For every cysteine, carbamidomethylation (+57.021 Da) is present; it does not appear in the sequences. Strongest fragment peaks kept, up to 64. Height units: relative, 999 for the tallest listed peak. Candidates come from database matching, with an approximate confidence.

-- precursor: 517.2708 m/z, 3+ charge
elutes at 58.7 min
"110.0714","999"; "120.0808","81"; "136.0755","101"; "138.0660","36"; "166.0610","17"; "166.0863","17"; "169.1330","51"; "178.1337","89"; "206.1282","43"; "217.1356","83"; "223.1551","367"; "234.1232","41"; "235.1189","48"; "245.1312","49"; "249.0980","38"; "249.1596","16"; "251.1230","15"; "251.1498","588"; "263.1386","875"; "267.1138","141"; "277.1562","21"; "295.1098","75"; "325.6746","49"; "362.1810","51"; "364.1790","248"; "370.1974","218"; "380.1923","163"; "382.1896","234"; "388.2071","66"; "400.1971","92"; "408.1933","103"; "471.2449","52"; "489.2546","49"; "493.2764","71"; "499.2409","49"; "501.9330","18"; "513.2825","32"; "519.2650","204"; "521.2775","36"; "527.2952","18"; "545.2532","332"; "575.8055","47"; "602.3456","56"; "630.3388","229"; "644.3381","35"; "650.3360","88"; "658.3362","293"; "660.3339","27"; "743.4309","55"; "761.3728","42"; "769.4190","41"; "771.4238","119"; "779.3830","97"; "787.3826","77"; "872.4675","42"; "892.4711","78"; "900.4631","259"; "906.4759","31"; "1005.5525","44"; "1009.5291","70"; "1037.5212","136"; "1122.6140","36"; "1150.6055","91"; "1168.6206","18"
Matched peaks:
mz,ion
110.0714,immonium H
120.0808,immonium F
136.0755,immonium Y
166.0863,y1
217.1356,internal-LM-CO
223.1551,a2
235.1189,internal-HP
245.1312,internal-LM
249.1596,internal-YL-CO
251.1498,b2
263.1386,y2
267.1138,internal-MY-CO
277.1562,internal-YL
295.1098,internal-MY
325.6746,y5++
362.1810,internal-LEH-H2O
364.1790,b3-H2O
380.1923,internal-LEH
382.1896,b3
388.2071,internal-HLH
400.1971,y3
408.1933,internal-LMY
493.2764,internal-LLEH
513.2825,y4
519.2650,b8++
521.2775,internal-LMYL
545.2532,b4
575.8055,b9++
630.3388,a5
644.3381,b10++
650.3360,y5
658.3362,b5
743.4309,a6
761.3728,y6-H2O
771.4238,b6
779.3830,y6
872.4675,a7
892.4711,y7
900.4631,b7
1005.5525,y8
1009.5291,a8
1037.5212,b8
1122.6140,a9
1150.6055,b9
1168.6206,y9
Proposed peptides:
1. HLMYLLEHLHPF | confident, 99%
Calculated mass: 1548.7911 Da
Share of listed intensity explained: 88%
Source protein: Beta-1,4-galactosyltransferase 4 (B4GALT4, O60513)
Residues: 136-147
Observed mass: 1548.791 Da

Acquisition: Biological source: Homo sapiens. Method used for fragmentation: HCD.